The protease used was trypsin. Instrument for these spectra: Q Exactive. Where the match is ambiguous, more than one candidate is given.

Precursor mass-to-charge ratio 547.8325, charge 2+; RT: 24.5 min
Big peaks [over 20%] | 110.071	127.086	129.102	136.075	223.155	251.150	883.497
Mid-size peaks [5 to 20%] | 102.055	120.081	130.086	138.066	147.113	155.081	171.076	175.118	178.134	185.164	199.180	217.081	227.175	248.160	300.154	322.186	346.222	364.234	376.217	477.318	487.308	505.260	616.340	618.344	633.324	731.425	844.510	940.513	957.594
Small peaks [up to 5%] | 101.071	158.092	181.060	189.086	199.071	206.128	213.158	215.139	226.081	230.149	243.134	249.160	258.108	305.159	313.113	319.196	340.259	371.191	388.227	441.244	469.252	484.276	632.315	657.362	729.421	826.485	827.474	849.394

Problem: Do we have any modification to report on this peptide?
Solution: No modification to report.

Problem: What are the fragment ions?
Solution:
immonium H: 110.07
a2: 223.16
b2: 251.15
y1-H2O: 129.10
b3-H2O: 346.22
internal IL: 227.18
y8: 844.51
y4: 376.22
y1: 147.11
y2: 248.16
immonium E: 102.06
y1-NH3: 130.09
internal IL-CO: 199.18
y6: 618.34
y5: 505.26
b3: 364.23
b4: 477.32
y7: 731.43
internal IEG: 300.15
y9: 957.59
internal IEGA: 371.19
y2-H2O: 230.15
internal ILI: 340.26
internal IE-CO: 215.14
y3: 319.20
internal IE: 243.13
internal EGA: 258.11

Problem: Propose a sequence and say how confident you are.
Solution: HILIIEGATK - 0.99

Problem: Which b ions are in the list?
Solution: b2, b3 and b4.